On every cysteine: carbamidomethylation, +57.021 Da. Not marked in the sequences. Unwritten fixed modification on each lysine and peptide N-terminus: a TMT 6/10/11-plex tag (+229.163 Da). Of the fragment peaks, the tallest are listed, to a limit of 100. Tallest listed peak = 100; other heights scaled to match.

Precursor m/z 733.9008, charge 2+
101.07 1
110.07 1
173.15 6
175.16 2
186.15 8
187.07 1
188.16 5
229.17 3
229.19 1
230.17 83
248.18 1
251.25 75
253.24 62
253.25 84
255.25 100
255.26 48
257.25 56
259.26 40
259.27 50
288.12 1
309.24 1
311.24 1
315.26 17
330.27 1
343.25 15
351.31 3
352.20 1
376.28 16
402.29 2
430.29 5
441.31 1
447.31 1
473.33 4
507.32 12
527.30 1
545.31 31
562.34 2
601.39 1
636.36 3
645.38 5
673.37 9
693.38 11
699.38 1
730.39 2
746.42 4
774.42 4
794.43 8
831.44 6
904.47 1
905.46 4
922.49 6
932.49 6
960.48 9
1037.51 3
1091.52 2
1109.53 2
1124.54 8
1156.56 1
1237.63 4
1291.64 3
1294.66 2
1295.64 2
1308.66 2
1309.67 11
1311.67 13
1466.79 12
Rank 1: LSDQTGEMK
Chance of being right: 99%
Next best: -
Mods: only the fixed ones
Monoisotopic mass: 1465.7852 Da
Share of listed intensity explained: 32%
Backbone bonds with an ion: 8 of 8
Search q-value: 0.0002
Taxon: Mytilus galloprovincialis
Ion assignments:
- 376.28: y1
- 507.32: y2
- 636.36: y3
- 693.38: y4
- 794.43: y5
- 922.49: y6
- 1037.51: y7
- 1124.54: y8
- 343.25: b1
- 430.29: b2
- 545.31: b3
- 673.37: b4
- 774.42: b5
- 831.44: b6
- 960.48: b7
- 1091.52: b8
- 904.47: y6-H2O
- 905.46: y6-NH3
- 527.30: b3-H2O
- 315.26: a1
- 402.29: a2
- 645.38: a4
- 746.42: a5
- 932.49: a7
- 1466.79: precursor
- 101.07: imm. Q
- 230.17: intact tag

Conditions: The sample originates from Mytilus galloprovincialis. Experimental condition: material: oocytes; multiplexed conditions: seawater control, DMSO 1.5 M, ethylene glycol 1.5 M, each cryoprotectant with flash freezing or monitored slow freezing; fraction: 3. Proteins were cut into peptides with trypsin. Spectra from LTQ Orbitrap Elite.